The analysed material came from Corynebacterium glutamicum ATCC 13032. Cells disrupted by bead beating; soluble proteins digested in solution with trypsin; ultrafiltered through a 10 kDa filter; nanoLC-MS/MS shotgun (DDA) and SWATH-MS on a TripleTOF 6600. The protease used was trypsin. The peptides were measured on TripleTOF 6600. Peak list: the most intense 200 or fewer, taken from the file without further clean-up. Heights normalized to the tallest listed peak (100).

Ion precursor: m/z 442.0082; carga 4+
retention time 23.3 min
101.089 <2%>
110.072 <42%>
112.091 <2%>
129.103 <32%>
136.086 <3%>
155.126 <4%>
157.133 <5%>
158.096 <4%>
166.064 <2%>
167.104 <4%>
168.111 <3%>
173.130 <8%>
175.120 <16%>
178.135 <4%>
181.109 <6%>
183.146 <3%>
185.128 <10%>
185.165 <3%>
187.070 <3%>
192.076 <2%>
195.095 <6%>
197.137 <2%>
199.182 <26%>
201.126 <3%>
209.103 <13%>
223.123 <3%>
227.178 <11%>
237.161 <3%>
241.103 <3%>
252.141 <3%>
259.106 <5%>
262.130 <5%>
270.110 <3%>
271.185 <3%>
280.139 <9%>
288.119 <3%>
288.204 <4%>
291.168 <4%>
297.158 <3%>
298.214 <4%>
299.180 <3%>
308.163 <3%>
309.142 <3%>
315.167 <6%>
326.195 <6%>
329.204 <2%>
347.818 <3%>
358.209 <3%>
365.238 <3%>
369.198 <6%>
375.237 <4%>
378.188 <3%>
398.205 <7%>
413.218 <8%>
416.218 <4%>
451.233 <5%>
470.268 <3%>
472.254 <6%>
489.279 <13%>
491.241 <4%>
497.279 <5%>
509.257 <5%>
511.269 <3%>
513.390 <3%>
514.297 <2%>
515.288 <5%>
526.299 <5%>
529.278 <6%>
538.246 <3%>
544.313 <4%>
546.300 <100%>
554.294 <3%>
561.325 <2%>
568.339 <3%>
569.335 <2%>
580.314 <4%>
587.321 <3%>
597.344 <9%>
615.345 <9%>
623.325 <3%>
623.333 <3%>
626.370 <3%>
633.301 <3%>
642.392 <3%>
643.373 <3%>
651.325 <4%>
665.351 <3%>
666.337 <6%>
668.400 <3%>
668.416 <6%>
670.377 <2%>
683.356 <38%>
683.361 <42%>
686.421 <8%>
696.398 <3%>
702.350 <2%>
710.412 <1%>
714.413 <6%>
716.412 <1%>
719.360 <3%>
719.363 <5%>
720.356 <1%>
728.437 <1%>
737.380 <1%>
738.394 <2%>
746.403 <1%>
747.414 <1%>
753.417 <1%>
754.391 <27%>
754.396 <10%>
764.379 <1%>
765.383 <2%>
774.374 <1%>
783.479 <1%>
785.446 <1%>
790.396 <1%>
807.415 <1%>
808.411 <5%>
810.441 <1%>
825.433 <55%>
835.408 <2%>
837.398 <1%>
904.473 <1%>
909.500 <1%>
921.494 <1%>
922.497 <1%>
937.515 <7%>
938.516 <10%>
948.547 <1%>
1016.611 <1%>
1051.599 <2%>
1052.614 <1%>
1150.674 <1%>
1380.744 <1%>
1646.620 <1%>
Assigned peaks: y1 +R 175.120; y2 +L 288.204; y3 +S 375.237; y4 +N 489.279; y5 +G 546.300; y6 +H 683.356; y7 +A 754.396; y7^3 252.141; y8 +A 825.433; y8^2 413.218; y9 +I 938.516; y10 +L 1051.599; y10^2 526.299; y11 +V 1150.674; y12^2 +T 626.370; y13 +E 1380.744; b5 514.297; b6 +T 615.345; b7 +V 714.413; y1-NH3 158.096; y3-NH3 358.209; y4-NH3 472.254; y5-NH3 529.278; y6-H2O 665.351; y6-NH3 666.337; y7-NH3 737.380; y8-H2O 807.415; y8-NH3 808.411; y9-NH3 921.494; b5-NH3 497.279; b6-H2O 597.344; b7-H2O 696.398; a7 686.421; internal IA-CO 157.133; internal AH-CO 181.109; internal IA 185.128; internal GE 187.070; internal AH 209.103; internal GNS 259.106; internal GET-H2O 270.110; internal AAH 280.139; internal GET 288.119; internal KGE-H2O 297.158; internal LIA 298.214; internal KGE 315.167; internal KGET 416.218; immonium H 110.072; y9-NH3 iso1 922.497
Candidate sequences:
* AKKGETVLIAAHGNSLR - 0.99
Modifications: none | Chemical formula: C76H133N25O23 | Theoretical neutral mass: 1764.0006 Da | Share of listed intensity explained: 55% | Bonds covered: 13 of 16 | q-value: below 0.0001 | Protein match: 2,3-bisphosphoglycerate-dependent phosphoglycerate mutase (gpmA, Q8NTA5) | Position in protein: 171-187 | Taxon: Corynebacterium glutamicum